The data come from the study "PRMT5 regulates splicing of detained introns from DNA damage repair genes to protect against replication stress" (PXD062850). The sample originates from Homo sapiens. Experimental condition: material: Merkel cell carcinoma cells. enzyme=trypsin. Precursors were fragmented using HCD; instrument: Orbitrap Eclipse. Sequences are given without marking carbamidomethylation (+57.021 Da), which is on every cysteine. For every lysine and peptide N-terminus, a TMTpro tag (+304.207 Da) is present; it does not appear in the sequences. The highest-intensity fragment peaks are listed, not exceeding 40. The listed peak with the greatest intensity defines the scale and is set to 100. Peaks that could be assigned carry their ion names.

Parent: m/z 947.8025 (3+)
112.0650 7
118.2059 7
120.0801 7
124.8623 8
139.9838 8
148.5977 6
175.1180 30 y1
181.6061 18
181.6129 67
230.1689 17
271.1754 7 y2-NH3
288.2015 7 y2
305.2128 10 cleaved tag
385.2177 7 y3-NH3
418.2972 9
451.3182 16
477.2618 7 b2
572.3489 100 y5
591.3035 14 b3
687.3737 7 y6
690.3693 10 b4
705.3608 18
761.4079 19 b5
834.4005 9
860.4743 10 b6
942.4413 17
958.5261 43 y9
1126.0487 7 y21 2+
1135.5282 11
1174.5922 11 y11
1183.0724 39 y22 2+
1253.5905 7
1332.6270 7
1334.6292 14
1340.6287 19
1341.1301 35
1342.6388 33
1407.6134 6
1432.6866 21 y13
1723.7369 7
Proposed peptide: GDNVAVIGEIDEETDSALDLGNIR and a sodium ion in place of a proton (+21.982 Da), position not fixed by the fragments 0.90